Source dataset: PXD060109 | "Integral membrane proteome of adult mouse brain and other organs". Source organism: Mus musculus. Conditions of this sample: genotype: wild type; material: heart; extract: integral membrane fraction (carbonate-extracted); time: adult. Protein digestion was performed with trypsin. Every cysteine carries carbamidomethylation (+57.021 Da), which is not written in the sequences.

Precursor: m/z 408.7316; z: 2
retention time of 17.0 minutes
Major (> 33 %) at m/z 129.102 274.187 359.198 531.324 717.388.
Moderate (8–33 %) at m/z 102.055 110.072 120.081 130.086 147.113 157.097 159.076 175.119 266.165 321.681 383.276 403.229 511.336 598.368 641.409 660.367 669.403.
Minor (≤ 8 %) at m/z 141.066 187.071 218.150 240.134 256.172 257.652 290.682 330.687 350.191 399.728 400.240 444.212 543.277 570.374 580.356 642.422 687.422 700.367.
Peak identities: 102.055 (imm(E)), 129.102 (a2), 157.097 (b2), 159.076 (internal-GE-CO), 175.119 (y1), 187.071 (internal-GE), 257.652 (y4-NH3++), 266.165 (y4++), 274.187 (y2), 330.687 (y5++), 350.191 (y6-H2O++), 359.198 (y6++), 399.728 (precursor-H2O++), 403.229 (y3), 444.212 (internal-GEKE), 531.324 (y4), 543.277 (b5), 660.367 (y5), 700.367 (y6-NH3), 717.388 (y6)
Match: VGEKEVR (near certain, 99%)
Modified residues: none; Molecular formula: C34H61N11O12; Error: -1.8 ppm; Matched intensity: 71%; Bond coverage: 6 of 6; Organism: Mus musculus; Measured neutral mass: 815.449 Da; Order not shown by the fragments: none